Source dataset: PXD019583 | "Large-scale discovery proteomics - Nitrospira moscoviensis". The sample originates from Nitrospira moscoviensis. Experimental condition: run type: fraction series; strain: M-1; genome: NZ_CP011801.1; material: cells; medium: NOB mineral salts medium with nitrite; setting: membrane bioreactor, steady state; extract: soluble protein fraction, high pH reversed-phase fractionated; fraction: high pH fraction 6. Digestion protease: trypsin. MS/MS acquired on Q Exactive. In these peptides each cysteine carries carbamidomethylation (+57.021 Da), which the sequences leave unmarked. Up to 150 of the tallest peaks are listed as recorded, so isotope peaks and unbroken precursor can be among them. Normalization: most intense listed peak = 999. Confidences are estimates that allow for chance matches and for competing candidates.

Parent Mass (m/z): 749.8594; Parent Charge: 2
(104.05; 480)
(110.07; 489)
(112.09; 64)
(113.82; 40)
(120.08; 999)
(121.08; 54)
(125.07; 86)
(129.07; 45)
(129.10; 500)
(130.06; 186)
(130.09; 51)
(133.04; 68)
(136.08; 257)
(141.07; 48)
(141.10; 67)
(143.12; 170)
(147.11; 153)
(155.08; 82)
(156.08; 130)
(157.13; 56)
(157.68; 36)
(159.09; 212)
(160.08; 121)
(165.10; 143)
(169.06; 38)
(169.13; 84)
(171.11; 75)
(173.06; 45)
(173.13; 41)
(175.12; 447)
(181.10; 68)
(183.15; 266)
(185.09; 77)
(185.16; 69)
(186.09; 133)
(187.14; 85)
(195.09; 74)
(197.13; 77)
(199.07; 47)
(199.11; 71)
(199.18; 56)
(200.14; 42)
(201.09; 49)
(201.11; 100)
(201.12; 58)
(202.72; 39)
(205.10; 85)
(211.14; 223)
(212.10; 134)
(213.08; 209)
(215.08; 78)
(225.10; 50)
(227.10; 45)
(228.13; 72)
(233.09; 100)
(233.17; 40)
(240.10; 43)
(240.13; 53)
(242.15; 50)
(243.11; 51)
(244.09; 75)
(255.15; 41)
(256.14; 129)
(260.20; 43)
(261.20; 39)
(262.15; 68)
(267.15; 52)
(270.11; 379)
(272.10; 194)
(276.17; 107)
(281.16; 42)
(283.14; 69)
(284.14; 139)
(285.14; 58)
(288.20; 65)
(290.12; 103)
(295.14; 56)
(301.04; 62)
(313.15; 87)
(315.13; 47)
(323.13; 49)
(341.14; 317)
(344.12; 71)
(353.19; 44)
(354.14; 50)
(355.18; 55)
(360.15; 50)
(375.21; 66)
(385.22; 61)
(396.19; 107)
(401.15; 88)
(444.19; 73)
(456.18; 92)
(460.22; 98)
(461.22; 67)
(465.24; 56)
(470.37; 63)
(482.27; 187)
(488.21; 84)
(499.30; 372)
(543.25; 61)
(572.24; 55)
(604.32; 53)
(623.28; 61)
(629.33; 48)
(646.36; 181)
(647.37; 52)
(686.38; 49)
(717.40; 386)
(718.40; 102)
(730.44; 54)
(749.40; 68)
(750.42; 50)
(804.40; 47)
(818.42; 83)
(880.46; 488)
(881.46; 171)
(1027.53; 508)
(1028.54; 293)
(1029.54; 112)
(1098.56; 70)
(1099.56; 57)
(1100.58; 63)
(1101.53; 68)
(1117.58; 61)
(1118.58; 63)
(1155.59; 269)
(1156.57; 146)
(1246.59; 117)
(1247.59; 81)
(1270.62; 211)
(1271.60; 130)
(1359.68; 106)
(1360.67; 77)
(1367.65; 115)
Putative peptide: MPDGAFYAFPNIR
Confidence: 0.99
Also possible: none found
PTMs: none
Molecular formula: C70H99N17O18S
Backbone bonds with an ion: 11 of 12
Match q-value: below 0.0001
Species: Nitrospira moscoviensis
Observed mass: 1497.704 Da
What each peak is: 175.12 y1, 288.20 y2, 499.30 y4, 646.36 y5, 717.40 y6, 880.46 y7, 1027.53 y8, 1098.56 y9, 1155.59 y10, 1270.62 y11, 1367.65 y12, 344.12 b3, 401.15 b4, 385.22 y3-NH3, 482.27 y4-NH3, 629.33 y5-NH3, 201.11 a2, 244.09 internal-DGA, 270.11 internal-PDG, 341.14 internal-PDGA, 488.21 internal-PDGAF, 104.05 immonium M, 112.09 immonium R-NH3, 120.08 immonium F, 136.08 immonium Y, 121.08 immonium F+i, 647.37 y5+i, 718.40 y6+i, 881.46 y7+i, 1028.54 y8+i, 1029.54 y8+2i, 1099.56 y9+i